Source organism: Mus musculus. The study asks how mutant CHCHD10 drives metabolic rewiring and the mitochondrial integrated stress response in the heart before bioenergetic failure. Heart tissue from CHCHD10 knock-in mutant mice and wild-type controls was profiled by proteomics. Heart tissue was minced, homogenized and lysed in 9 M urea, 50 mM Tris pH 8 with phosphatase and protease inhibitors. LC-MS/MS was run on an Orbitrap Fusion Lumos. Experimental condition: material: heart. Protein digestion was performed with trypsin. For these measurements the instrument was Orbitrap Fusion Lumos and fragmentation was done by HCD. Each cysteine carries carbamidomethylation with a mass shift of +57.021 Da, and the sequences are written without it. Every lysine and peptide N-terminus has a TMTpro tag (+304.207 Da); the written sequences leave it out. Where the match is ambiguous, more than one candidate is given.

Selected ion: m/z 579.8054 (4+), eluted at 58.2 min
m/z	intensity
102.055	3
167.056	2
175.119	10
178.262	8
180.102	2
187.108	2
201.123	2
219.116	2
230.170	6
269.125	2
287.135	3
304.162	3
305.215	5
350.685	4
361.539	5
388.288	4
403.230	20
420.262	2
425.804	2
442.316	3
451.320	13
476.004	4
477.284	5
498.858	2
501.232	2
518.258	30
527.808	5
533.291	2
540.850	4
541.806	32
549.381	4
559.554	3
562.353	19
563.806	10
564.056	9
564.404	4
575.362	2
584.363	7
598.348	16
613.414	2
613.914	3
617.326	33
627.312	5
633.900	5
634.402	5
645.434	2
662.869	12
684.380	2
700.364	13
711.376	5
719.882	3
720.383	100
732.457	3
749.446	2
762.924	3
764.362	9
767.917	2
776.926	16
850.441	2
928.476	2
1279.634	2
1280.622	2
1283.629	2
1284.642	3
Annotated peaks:
| m/z | ion |
|---|---|
| 175.119 | y1 +R |
| 304.162 | y2 +E |
| 403.230 | y3 +V |
| 518.258 | y4 +D |
| 617.326 | y5 +V |
| 764.362 | y6 +M[+15.9949] |
| 420.262 | b4++ |
| 477.284 | b5++ +N |
| 541.806 | b6++ +E |
| 361.539 | b6+++ |
| 598.348 | b7++ +I |
| 662.869 | b8++ +E |
| 720.383 | b9++ +D |
| 776.926 | b10++ +L |
| 850.441 | b11++ +M[+15.9949] |
| 287.135 | y2-NH3 |
| 501.232 | y4-NH3 |
| 700.364 | y6-CH4SO |
| 928.476 | y8-CH4SO |
| 533.291 | b6-NH3++ |
| 711.376 | b9-H2O++ |
| 767.917 | b10-H2O++ |
| 563.806 | precursor-CH4SO++++ |
| 102.055 | Imm-E |
| 305.215 | cleaved tag |
| 564.056 | precursor-CH4SO++++ isotope |
Proposed peptide: HRLQNEIEDLM[+15.9949]VDVER 99%
Monoisotopic mass: 2315.1864 Da
Cleavages seen: 12 of 15
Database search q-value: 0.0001
Order not shown by the fragments: H1-Q4